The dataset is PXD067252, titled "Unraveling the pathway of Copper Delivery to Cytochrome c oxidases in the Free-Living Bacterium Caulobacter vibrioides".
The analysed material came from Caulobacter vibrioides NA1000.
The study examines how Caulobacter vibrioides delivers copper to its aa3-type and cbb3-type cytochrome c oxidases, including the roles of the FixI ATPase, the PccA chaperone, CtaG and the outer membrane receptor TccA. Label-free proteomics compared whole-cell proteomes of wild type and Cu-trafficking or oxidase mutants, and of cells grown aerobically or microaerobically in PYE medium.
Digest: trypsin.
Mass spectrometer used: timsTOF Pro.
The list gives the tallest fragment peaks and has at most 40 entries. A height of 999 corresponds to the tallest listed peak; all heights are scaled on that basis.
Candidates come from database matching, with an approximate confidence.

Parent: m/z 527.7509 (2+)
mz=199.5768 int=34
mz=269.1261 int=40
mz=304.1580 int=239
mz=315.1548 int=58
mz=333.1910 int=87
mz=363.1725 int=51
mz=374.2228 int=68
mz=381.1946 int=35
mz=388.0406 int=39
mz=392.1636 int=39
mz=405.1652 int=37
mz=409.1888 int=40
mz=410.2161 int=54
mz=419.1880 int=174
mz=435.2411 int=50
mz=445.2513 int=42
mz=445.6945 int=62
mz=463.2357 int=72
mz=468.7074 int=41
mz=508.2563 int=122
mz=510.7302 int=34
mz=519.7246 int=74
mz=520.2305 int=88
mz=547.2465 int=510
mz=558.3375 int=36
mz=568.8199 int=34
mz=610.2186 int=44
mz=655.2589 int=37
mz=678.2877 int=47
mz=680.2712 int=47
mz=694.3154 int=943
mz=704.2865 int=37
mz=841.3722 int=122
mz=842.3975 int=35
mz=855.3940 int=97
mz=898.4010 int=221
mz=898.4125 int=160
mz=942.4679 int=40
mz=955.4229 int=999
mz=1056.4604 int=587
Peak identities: 304.1580 y2 +ER, 419.1880 y3 +D, 547.2465 y4 +Q, 694.3154 y5 +F, 841.3722 y6 +F, 898.4010 y7 +G, 955.4229 y8 +G, 508.2563 b5, 409.1888 internal-GGFF
Possible sequences:
1) VGGFFQDER (confidence 0.99)
Mods: none; Molecular formula: C47H67N13O15; Precursor mass error: -0.7 ppm; Cleavages seen: 7 of 8; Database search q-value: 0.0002; Protein match: TonB-dependent receptor (CCNA_01042, A0A0H3C705); Species: Caulobacter vibrioides; Stretches of unproven order: E8-R9